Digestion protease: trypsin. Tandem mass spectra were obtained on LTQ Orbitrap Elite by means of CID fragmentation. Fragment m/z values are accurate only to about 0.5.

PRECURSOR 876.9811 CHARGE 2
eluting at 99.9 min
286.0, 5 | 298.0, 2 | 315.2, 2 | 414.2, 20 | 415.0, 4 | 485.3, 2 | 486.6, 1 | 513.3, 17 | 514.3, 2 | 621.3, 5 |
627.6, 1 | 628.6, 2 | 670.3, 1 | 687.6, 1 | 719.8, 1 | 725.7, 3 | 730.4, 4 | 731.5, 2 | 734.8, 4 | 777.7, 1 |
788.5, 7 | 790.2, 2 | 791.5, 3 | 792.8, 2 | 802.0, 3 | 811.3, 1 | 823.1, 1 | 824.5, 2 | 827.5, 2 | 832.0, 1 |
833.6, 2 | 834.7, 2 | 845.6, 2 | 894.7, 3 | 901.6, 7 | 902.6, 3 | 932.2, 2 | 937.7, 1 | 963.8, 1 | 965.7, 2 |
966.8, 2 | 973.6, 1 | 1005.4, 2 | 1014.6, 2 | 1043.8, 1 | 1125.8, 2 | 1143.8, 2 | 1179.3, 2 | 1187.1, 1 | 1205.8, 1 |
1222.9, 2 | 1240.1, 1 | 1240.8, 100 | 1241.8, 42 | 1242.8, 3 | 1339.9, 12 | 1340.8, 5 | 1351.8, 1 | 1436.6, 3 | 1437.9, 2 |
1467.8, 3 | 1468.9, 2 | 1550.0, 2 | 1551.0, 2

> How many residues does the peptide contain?
Length: 15 residues.

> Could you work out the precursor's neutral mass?
From (m/z − 1.00728) × 2 we get 1751.948 Da.

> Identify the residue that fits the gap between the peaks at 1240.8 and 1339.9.
The separation is 99.1, consistent with valine (V) at residue mass 99.1.

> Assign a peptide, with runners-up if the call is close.
VWQVPEILNEEVLGK
Estimated confidence: confident
Alternatives: nothing close

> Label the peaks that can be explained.
y11 1240.8; y11 iso1 1241.8; b3 414.2; b4 513.3; y12 1339.9; y7 788.5; y8 901.6; y12 iso1 1340.8; b3 iso1 415.0; y13^2 734.8; y8 iso1 902.6; y13 1467.8; b12 1436.6; y13 iso1 1468.9; a4 485.3; b13 iso1 1551.0; b13 1550.0; b4 iso1 514.3; y9 1014.6

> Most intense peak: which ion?
The peak at m/z 1240.8 comes from y11, that is, the last 11 residues (PEILNEEVLGK), charge 1+.

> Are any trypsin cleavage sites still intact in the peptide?
The peptide contains none.

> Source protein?
NAD(P)H dehydrogenase (quinone) (LOC123182518, A0A1D5SGL2, Triticum aestivum), residues 37 to 51; number of other genes with the same peptide: 1.

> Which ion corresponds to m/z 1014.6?
m/z 1014.6 represents y9, namely the last 9 residues (ILNEEVLGK), charge 1+.